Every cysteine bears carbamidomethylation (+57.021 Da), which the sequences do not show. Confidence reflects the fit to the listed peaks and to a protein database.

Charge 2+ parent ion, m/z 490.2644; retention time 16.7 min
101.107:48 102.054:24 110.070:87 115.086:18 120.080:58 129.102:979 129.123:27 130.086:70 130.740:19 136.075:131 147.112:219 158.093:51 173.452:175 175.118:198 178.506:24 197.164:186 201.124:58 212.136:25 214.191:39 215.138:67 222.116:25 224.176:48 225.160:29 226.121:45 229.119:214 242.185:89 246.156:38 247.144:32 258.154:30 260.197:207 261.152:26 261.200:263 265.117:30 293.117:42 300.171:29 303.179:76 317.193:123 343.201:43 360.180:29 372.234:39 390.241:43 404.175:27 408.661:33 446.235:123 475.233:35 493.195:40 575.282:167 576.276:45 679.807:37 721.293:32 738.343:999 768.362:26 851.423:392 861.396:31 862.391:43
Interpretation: KIYEEAAR (near certain, 99%)
Mods: none | Chemical formula: C43H70N12O14 | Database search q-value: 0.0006 | Protein: Small ribosomal subunit protein uS4 (rpsD, Q8RE43) | Protein's organism: Fusobacterium nucleatum | Precursor neutral mass: 978.514 Da | Order not fixed by the main ion series: none
Fragment ions:
| m/z | ion |
|---|---|
| 175.12 | y1 |
| 246.16 | y2 |
| 317.19 | y3 |
| 446.24 | y4 |
| 575.28 | y5 |
| 738.34 | y6 |
| 851.42 | y7 |
| 242.19 | b2 |
| 158.09 | y1-NH3 |
| 300.17 | y3-NH3 |
| 224.18 | b2-H2O |
| 225.16 | b2-NH3 |
| 101.11 | a1 |
| 214.19 | a2 |
| 493.20 | YEEA internal |
| 102.05 | imm. E |
| 136.08 | imm. Y |

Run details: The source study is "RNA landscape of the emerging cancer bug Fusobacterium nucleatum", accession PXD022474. Taxon: Fusobacterium nucleatum subsp. nucleatum ATCC 23726. Experimental condition: strain: ATCC 23726. Protein digestion was performed with trypsin. Instrument: Orbitrap Fusion; fragmentation: HCD.